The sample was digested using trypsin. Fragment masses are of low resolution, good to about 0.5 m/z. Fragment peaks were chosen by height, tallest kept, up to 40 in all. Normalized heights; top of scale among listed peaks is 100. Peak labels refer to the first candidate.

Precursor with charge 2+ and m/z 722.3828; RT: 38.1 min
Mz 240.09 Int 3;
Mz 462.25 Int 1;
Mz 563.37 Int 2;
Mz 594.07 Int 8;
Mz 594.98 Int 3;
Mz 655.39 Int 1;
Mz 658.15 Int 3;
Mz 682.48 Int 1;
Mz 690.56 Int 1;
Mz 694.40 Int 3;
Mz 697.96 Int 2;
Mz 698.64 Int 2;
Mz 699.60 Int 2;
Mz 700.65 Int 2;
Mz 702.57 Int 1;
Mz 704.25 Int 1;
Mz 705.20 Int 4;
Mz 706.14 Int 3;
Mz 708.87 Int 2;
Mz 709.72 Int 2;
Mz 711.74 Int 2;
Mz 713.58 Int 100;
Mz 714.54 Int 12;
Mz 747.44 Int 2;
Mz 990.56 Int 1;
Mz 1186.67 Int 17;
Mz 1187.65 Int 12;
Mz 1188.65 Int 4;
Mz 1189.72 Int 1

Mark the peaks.
y4 (462.25), y5 +T (563.37), y11 (1186.67), y11^2 (594.07), y12^2 +K (658.15), b2-H2O (240.09), p-H2O^2 (713.58), y11 M+1 (1187.65)

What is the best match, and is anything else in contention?
- EKPVNEAITSVEK: fairly high